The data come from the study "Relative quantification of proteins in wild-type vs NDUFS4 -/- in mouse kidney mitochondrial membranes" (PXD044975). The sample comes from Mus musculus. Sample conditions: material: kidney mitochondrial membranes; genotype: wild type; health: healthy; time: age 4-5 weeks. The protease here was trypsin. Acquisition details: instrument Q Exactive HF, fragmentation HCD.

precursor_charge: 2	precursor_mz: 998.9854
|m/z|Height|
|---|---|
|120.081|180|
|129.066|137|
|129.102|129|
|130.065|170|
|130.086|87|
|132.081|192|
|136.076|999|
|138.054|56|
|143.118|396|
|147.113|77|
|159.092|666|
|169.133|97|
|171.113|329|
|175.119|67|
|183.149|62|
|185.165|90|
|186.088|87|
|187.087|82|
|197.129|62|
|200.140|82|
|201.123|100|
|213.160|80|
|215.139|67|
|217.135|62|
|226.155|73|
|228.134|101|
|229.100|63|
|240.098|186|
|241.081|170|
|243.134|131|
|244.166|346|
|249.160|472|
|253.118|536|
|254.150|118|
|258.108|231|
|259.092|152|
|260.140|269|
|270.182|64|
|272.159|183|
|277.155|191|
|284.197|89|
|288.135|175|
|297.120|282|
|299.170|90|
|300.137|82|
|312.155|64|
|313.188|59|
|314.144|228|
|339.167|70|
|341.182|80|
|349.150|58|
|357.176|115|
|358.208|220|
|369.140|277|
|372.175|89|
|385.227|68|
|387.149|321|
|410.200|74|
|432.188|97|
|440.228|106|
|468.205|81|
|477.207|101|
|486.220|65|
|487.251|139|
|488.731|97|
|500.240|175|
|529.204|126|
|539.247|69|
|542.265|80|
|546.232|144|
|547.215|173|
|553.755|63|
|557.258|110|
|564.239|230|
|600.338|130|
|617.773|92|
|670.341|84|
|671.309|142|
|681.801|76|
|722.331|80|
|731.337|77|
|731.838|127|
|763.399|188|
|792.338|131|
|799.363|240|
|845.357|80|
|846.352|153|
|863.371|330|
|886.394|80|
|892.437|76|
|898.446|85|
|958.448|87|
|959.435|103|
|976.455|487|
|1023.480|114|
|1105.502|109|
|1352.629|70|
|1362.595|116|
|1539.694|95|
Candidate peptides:
  QGQYSPMAIEEQVAVIYA - 0.99
Elemental formula: C89H137N21O29S; Monoisotopic mass: 1995.9612 Da; Precursor mass error: -2.5 ppm; Intensity explained: 39%; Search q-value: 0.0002; Protein's organism: Mus musculus; Measured neutral mass: 1995.956 Da; Cleavage: one end was not made by the enzyme; Order not fixed by the main ion series: Q1-G2, P6-M7, E11-Q12, V13-I16, Y17-A18
Labelled peaks:
immonium Y 136.076
b2 186.088
y2 253.118
VAV internal 270.182
AVI internal 284.197
b3-NH3 297.120
QVA internal 299.170
PMA internal 300.137
b3 314.144
EQV-H2O internal 339.167
GQY internal 349.150
EQV internal 357.176
EEQ-H2O internal 369.140
IEE internal 372.175
EEQ internal 387.149
b4 477.207
EEQV internal 486.220
PMAIE internal 542.265
b5-H2O 546.232
b5-NH3 547.215
b5 564.239
PMAIEE internal 671.309
b7 792.338
b8-H2O 845.357
b8-NH3 846.352
b8 863.371
b9-H2O 958.448
b9-NH3 959.435
b9 976.455
b10 1105.502
b12 1362.595